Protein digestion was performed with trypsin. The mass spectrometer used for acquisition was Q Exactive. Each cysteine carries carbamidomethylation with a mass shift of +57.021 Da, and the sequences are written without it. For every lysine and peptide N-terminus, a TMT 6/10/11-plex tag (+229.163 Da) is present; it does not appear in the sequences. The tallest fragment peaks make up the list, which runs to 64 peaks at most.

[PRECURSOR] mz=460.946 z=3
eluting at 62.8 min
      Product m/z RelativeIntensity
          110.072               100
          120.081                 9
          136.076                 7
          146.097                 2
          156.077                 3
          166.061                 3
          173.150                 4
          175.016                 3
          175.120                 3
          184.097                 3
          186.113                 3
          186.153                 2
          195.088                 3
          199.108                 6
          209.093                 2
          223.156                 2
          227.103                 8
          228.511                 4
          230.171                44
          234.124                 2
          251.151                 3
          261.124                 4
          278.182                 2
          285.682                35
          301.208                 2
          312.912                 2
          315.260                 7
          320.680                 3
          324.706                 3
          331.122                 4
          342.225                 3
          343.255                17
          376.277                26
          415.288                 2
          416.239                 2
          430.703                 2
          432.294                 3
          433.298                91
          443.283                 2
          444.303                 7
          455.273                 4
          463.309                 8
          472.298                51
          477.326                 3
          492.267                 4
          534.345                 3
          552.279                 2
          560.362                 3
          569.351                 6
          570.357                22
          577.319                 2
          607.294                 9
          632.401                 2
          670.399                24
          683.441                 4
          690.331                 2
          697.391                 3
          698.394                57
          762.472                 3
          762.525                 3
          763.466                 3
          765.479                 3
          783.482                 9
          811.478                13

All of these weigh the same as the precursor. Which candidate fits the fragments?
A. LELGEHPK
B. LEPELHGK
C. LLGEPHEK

The answer is LEPELHGK, option B.

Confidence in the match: 0.99
Ion assignments:
Imm-H: 110.072
int HG: 195.088
int EP-CO: 199.108
int EP-H2O: 209.093
int LH-CO: 223.156
int EP: 227.103
tag ion: 230.171
int LH: 251.151
y3++: 285.682
a1: 315.260
y4++: 342.225
b1: 343.255
y1: 376.277
y2-H2O: 415.288
y2: 433.298
a2: 444.303
y6++: 455.273
b2: 472.298
b3: 569.351
y3: 570.357
a4: 670.399
y4: 683.441
b4: 698.394
a5: 783.482
b5: 811.478